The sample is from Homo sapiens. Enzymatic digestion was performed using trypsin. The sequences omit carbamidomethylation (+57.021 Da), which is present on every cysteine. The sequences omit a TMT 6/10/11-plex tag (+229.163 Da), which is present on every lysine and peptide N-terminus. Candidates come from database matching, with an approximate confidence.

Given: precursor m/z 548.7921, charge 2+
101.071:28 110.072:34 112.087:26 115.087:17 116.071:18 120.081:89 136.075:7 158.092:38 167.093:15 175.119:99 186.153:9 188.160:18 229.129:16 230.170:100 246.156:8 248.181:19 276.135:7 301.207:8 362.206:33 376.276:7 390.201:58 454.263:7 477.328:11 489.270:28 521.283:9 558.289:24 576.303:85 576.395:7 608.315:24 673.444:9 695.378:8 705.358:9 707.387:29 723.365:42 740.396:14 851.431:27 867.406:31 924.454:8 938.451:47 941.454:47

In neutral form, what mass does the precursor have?
That works out to 1095.570 Da: (m/z − 1.00728) × 2.

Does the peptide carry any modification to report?
Negative.

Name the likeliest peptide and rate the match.
CVSFQAR - near certain, 98%

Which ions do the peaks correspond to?
101.071: Q immonium, 112.087: R-NH3 immonium, 120.081: F immonium, 158.092: y1-NH3, 175.119: y1, 229.129: y2-NH3, 230.170: whole tag, 246.156: y2, 276.135: internal FQ, 362.206: a1, 390.201: b1, 489.270: b2, 521.283: y4, 558.289: b3-H2O, 576.303: b3, 608.315: y5, 695.378: a4, 705.358: b4-H2O, 707.387: y6, 723.365: b4, 851.431: b5

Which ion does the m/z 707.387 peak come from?
m/z 707.387: y6, the last 6 residues (VSFQAR), charge 1+.

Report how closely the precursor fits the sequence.
The calculated m/z equals 548.7922; accordingly, the error equals -0.1 ppm.

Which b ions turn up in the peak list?
b1, b2, b3, b4 and b5.

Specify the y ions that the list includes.
y1, y2, y4, y5 and y6.